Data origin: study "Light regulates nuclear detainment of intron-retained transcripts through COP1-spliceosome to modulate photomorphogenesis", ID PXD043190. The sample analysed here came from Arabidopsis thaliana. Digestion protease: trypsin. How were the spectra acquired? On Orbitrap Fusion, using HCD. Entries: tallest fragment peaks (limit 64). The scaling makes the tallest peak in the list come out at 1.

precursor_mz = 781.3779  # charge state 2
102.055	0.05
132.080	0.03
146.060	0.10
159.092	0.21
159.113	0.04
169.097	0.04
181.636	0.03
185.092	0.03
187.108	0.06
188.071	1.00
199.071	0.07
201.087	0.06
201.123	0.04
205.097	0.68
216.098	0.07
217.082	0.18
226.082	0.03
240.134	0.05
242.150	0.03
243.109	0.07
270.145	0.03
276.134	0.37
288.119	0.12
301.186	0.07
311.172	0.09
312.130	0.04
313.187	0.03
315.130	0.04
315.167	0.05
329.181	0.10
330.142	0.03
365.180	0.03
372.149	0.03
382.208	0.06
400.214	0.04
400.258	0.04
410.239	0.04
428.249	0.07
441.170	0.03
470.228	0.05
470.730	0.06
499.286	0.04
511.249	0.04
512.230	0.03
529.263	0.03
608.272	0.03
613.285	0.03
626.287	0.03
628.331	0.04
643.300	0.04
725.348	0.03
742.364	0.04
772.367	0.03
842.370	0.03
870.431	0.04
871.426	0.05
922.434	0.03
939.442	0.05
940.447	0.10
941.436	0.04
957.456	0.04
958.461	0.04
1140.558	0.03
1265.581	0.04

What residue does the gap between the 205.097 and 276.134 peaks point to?
The residue matching the gap of 71.037 is alanine (A), residue mass 71.037.

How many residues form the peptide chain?
15 residues in total.

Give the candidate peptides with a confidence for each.
VSAGLAENQSLSEAW (99%)

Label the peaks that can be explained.
205.097 = y1, 276.134 = y2, 187.108 = b2, 315.167 = b4, 428.249 = b5, 499.286 = b6, 628.331 = b7, 742.364 = b8, 870.431 = b9, 957.456 = b10, 169.097 = b2-H2O, 240.134 = b3-H2O, 410.239 = b5-H2O, 725.348 = b8-NH3, 939.442 = b10-H2O, 940.447 = b10-NH3, 1140.558 = b12-NH3, 159.113 = a2, 400.258 = a5, 772.367 = precursor-H2O++, 216.098 = internal-SAG, 242.150 = internal-AGL, 288.119 = internal-SEA, 311.172 = internal-QSL-H2O, 312.130 = internal-NQS-H2O, 313.187 = internal-AGLA, 315.130 = internal-AEN, 329.181 = internal-QSL, 330.142 = internal-NQS, 372.149 = internal-ENQ, 102.055 = imm. E, 159.092 = imm. W, 958.461 = b10 M+1

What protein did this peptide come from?
Photosystem II CP47 reaction center protein (psbB, P56777), residues 288 to 302.

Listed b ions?
b2, b4, b5, b6, b7, b8, b9 and b10.

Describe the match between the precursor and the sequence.
-0.5 ppm, based on a calculated m/z of 781.3783.